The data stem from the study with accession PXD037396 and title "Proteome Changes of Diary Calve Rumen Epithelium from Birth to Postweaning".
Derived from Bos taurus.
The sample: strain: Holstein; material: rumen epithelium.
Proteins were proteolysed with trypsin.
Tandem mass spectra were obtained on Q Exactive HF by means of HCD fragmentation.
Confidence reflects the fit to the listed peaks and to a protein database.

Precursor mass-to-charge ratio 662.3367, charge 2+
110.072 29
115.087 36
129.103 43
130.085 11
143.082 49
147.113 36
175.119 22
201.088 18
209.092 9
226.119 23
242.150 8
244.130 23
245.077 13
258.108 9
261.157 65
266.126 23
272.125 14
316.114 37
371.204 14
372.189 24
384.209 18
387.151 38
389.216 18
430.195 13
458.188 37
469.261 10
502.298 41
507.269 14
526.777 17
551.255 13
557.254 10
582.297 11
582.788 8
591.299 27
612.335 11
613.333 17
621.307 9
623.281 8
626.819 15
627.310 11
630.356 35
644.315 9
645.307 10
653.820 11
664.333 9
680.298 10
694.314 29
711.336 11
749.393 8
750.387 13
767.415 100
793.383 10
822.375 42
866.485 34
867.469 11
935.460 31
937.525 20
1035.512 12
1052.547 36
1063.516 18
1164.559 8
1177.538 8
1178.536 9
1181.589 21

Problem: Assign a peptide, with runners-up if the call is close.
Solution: AAEDAVHQLQNK, almost certain, 99%

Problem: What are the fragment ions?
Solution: 767.415 [y_6+] | 261.157 [y_2+] | 143.082 [b_2+] | 129.103 [y_1-H2O+] | 822.375 [b_8+] | 502.298 [y_4+] | 387.151 [b_4+] | 458.188 [b_5+] | 316.114 [AED internal] | 115.087 [a_2+] | 147.113 [y_1+] | 1052.547 [y_9+] | 630.356 [y_5+] | 866.485 [y_7+] | 935.460 [b_9+] | 110.072 [immonium H] | 694.314 [b_7+] | 591.299 [y_10++] | 372.189 [y_3-NH3+] | 244.130 [a_3+] | 266.126 [HQ internal] | 1181.589 [y_10+] | 937.525 [y_8+] | 384.209 [y_6++] | 201.088 [AE internal] | 1063.516 [b_10+] | 389.216 [y_3+] | 613.333 [y_5-NH3+] | 526.777 [y_9++] | 626.819 [y_11++] | 507.269 [HQLQ internal] | 371.204 [y_3-H2O+] | 272.125 [b_3+] | 750.387 [y_6-NH3+] | 430.195 [a_5+] | 245.077 [ED internal] | 1035.512 [y_9-NH3+] | 653.820 [precursor-NH3++] | 582.297 [y_10-H2O++] | 130.085 [y_1-NH3+] | 557.254 [b_6+] | 469.261 [y_8++] | 242.150 [QL internal] | 582.788 [y_10-NH3++] | 1164.559 [y_10-NH3+]

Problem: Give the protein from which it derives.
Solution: Envoplakin (EVPL, E1B9N6), residues 1340 to 1351.

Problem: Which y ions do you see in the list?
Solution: y1, y2, y3, y4, y5, y6, y7, y8, y9, y10 and y11.

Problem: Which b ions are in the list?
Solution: b2, b3, b4, b5, b6, b7, b8, b9 and b10.

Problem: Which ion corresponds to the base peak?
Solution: Assignment for m/z 767.415: y_6+, i.e. the last 6 residues (HQLQNK), charge 1+.